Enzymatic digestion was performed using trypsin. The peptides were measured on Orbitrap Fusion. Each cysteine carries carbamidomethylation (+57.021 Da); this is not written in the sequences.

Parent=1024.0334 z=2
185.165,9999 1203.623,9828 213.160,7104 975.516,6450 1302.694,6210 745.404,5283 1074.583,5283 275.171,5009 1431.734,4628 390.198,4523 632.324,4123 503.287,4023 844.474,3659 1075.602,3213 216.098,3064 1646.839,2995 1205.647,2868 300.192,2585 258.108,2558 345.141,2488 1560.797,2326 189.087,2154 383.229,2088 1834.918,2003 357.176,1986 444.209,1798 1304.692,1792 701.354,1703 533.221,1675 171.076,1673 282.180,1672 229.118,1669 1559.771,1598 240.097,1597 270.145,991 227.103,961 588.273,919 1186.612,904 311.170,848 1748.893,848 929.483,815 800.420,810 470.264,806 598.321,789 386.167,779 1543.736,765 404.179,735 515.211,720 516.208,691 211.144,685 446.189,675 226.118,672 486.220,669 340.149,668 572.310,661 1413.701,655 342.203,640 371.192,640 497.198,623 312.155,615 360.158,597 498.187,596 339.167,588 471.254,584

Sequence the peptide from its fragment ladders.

The precursor has m/z 1024.0334 and charge 2+, which gives a neutral mass of 2046.052 Da.

y ladder, read from the C-terminal end, beginning with water plus a proton (19.018):
y? 275.171: +256.153 = a mass that would fit K + Q
y? 390.198: +115.027 = D
y? 503.287: +113.089 = L/I
y? 632.324: +129.037 = E
y? 745.404: +113.080 = L/I
y? 844.474: +99.070 = V
y? 975.516: +131.042 = M
y? 1074.583: +99.067 = V
y? 1203.623: +129.040 = E
y? 1302.694: +99.071 = V
y? 1431.734: +129.040 = E
y? 1646.839: +215.105 = a mass that would fit N + T, or Q + S
y? 1834.918: +188.079 = a mass that would fit G + M, or S + T
Spacing between the final y ion and MH+: 212.14 = a mass that would fit L/I + V

b ions: N-terminus first, starting mass one proton (1.007):
b2 213.160: +212.153 = a mass that would fit L/I + V
b3 300.192: +87.032 = S

Across the two ladders, b 300.192 to the complement of y 1646.839: 101.04 = T

Result: [212.153]ST[215.105]EVEVMVLELD[256.153], incomplete where a mass is shown. L = Leu or Ile.

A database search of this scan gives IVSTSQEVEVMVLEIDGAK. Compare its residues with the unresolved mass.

212.153 Da is IV, whose residues add up to 212.152.
215.105 Da is SQ, whose residues add up to 215.091.
256.153 Da is GAK, whose residues add up to 256.154.
The whole peptide comes to 2046.055 Da, against 2046.052 measured.

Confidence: confident
Identified fragments:
* 171.076 = internal-ST-H2O
* 185.165 = a2
* 189.087 = internal-ST
* 213.160 = b2
* 216.098 = internal-SQ
* 229.118 = internal-EV
* 240.097 = internal-QE-H2O
* 258.108 = internal-QE
* 275.171 = y3
* 282.180 = b3-H2O
* 300.192 = b3
* 339.167 = internal-QEV-H2O
* 342.203 = internal-VLE
* 345.141 = internal-SQE
* 357.176 = internal-QEV
* 360.158 = internal-EVM
* 383.229 = b4-H2O
* 390.198 = y4
* 404.179 = internal-STSQ
* 444.209 = internal-SQEV
* 446.189 = internal-TSQE
* 470.264 = b5-H2O
* 486.220 = internal-QEVE
* 503.287 = y5
* 598.321 = b6-H2O
* 632.324 = y6
* 745.404 = y7
* 844.474 = y8
* 975.516 = y9
* 1074.583 = y10
* 1186.612 = y11-NH3
* 1203.623 = y11
* 1302.694 = y12
* 1431.734 = y13
* 1646.839 = y15
* 1834.918 = y17